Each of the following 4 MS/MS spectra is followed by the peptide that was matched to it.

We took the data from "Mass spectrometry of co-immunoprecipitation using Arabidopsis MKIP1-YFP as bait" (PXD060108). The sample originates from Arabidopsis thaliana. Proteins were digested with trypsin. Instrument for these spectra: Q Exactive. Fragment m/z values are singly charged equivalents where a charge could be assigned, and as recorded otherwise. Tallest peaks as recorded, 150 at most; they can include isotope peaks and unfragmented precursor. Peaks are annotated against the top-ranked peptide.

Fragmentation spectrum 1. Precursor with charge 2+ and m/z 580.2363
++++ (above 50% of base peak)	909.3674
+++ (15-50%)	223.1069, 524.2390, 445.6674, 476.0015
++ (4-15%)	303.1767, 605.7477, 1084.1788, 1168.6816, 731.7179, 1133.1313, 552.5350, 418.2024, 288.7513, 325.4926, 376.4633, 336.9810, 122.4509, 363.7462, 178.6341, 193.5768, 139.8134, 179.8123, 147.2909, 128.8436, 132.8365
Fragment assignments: 223.1069 [a2]; 303.1767 [y2]; 418.2024 [y3]; 909.3674 [y8]
Interpretation: SYGGFDDDQR - fairly high
Elemental formula: C48H66N14O20 | Precursor mass error: +0.2 ppm | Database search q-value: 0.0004

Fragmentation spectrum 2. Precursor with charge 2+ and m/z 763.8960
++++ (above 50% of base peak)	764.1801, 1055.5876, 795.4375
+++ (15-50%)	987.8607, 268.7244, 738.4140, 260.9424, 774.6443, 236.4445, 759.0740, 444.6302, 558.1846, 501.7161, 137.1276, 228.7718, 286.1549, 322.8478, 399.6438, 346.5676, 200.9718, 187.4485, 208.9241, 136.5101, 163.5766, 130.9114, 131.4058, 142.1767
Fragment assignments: 738.4140 [y6]; 795.4375 [y7]; 1055.5876 [y9]
Interpretation: DNLEFLGYLSSLR - fairly high
Elemental formula: C69H107N17O22 | Precursor mass error: -0.1 ppm | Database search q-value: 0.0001 | Species: Arabidopsis thaliana

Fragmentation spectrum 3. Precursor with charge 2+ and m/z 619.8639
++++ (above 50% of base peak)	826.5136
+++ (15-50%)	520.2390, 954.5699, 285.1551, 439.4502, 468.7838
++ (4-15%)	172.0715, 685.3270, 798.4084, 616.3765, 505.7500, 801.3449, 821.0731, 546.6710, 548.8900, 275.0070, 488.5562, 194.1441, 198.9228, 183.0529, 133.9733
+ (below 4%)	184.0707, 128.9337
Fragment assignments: 172.0715 [b2]; 285.1551 [b3]; 468.7838 [y8-H2O²⁺]; 616.3765 [y5]; 826.5136 [y7]; 954.5699 [y8]
Interpretation: NGIQPIINTIR - fairly high
Elemental formula: C54H95N17O16 | Precursor mass error: -0.8 ppm | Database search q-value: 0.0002

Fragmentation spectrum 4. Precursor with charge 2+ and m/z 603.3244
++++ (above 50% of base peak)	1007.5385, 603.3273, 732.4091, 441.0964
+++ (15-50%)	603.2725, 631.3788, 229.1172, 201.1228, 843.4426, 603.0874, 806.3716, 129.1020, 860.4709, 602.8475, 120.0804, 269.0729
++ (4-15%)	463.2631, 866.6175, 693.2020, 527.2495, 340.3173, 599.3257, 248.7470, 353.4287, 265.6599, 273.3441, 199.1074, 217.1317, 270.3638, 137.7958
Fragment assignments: 120.0804 [imm(F)]; 129.1020 [y1-H2O]; 199.1074 [b2]; 603.3273 [precursor²⁺]; 732.4091 [y6]; 843.4426 [y7-NH3]; 860.4709 [y7]; 1007.5385 [y8]
Interpretation: TPFQLETLEK - fairly high
Elemental formula: C55H88N12O18 | Precursor mass error: +0.2 ppm | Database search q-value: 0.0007